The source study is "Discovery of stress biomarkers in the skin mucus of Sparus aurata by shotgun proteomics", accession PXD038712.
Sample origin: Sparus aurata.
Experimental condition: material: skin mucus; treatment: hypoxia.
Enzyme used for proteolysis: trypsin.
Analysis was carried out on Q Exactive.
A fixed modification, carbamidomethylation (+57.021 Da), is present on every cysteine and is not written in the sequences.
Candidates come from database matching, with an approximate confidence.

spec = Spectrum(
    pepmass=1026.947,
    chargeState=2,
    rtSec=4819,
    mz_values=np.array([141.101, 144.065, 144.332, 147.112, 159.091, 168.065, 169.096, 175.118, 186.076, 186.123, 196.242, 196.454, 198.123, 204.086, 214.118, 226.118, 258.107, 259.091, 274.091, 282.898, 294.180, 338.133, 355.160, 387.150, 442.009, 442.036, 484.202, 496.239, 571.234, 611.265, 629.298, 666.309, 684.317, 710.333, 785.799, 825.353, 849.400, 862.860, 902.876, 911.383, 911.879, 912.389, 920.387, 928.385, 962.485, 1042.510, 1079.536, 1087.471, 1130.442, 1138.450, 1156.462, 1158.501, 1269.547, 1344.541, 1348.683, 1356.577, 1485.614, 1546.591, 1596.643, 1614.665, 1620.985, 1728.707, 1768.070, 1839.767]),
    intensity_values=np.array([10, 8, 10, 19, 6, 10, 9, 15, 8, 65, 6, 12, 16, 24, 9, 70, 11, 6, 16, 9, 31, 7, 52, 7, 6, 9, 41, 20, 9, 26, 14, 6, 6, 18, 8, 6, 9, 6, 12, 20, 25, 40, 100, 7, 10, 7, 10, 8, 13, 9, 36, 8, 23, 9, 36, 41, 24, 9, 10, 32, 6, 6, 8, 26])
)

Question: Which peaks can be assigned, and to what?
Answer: 147.112 = y1; 294.180 = y2; 496.239 = y4; 611.265 = y5; 710.333 = y6; 825.353 = y7; 912.389 = y8; 1156.462 = y10; 1269.547 = y11; 1356.577 = y12; 1485.614 = y13; 1614.665 = y14; 1839.767 = y16; 920.387 = y16^2; 214.118 = b2; 1138.450 = y10-H2O; 1596.643 = y14-H2O; 862.860 = y15-H2O^2; 911.383 = y16-H2O^2; 911.879 = y16-NH3^2; 186.123 = a2; 198.123 = internal PQ-CO; 226.118 = internal PQ; 258.107 = internal QE; 259.091 = internal EE; 355.160 = internal PQE; 387.150 = internal QEE; 484.202 = internal PQEE; 571.234 = internal PQEES; 684.317 = internal PQEESL

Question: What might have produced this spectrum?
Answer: NVPQEESLEDSDVDSDFK - 0.99

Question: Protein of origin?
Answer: Importin subunit alpha (KPNA3, A0A671VGR3), residues 104 to 121.

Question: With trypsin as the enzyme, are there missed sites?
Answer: None.

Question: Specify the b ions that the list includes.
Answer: b2.